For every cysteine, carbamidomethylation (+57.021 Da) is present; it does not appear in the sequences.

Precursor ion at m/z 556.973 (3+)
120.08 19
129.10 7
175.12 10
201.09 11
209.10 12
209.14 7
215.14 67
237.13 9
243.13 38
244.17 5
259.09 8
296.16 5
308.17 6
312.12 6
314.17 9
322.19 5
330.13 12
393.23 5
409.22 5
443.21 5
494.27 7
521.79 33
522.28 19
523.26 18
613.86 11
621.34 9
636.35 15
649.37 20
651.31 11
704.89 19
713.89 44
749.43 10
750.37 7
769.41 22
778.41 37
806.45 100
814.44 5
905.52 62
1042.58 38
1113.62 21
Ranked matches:
1. IEEALAHVGLLNFSR - 0.99
Elemental formula: C75H121N21O22
Calculated mass: 1667.8995 Da
Intensity explained: 91%
Protein match: ABC transporter ATP-binding protein (EHO51_03065, A0A3G8M1G3)
Protein positions: 122-136
Order taken from the database: F13-S14
Fragment matches: 120.08 [imm(F)]; 175.12 [y1]; 201.09 [int(EA)]; 209.10 [int(AH)]; 209.14 [int(HV-CO)]; 215.14 [a2]; 237.13 [int(HV)]; 243.13 [b2]; 259.09 [int(EE)]; 296.16 [int(EAL-H2O)]; 308.17 [int(AHV)]; 312.12 [int(EEA-H2O)]; 314.17 [int(EAL)]; 322.19 [int(LAH)]; 330.13 [int(EEA)]; 393.23 [int(ALAH)]; 409.22 [y3]; 443.21 [b4]; 521.79 [y9++]; 523.26 [y4]; 613.86 [y11++]; 636.35 [y5]; 649.37 [y12++]; 704.89 [y13-H2O++]; 713.89 [y13++]; 749.43 [y6]; 769.41 [y14-H2O++]; 778.41 [y14++]; 806.45 [y7]; 905.52 [y8]; 1042.58 [y9]; 1113.62 [y10]

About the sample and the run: The sample was taken from Methylocystis hydrogenophila. Recorded for this sample: strain: SC2; material: cells. Proteins were cut into peptides with trypsin. Instrument | Q Exactive.